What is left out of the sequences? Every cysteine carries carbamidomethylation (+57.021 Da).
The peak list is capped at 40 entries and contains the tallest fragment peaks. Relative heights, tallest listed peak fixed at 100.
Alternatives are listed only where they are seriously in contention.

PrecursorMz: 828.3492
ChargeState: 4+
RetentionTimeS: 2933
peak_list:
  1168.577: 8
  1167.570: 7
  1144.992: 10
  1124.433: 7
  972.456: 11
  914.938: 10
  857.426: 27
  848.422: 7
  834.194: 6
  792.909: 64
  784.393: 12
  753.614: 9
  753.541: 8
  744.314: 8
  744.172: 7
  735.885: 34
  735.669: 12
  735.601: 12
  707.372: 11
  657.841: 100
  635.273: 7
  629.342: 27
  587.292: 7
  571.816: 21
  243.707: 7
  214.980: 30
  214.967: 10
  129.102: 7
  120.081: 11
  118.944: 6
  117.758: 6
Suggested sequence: FKDDEEEEDDDDDENGVGDAELQEQLRR
Match confidence: probable, 90%
Modified residues: none; Molecular formula: C132H200N38O62; Mass error: +0.4 ppm; Source protein: Zinc finger CCHC domain-containing protein 8 (Zcchc8, Q9CYA6); Protein positions: 31-58; Precursor neutral mass: 3309.368 Da; Order not fixed by the main ion series: F1-E5, G18-D19, A20-R28
Marked peaks: 571.816 -> y(9)++ | 657.841 -> y(11)++ | 707.372 -> y(12)++ | 735.885 -> y(13)++ | 792.909 -> y(14)++ | 857.426 -> y(15)++ | 914.938 -> y(16)++ | 972.456 -> y(17)++ | 1144.992 -> y(20)++ | 635.273 -> b(5) | 784.393 -> y(14)-NH3++ | 848.422 -> y(15)-H2O++ | 120.081 -> immonium F

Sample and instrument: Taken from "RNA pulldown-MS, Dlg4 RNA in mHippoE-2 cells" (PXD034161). The sample originates from Mus musculus. Sample conditions: strain: mHippoE-2; material: hippocampal cell line lysate; extract: RNA pulldown, streptavidin-agarose, biotin elution. Digestion of the proteins employed trypsin. MS used: Q Exactive HF.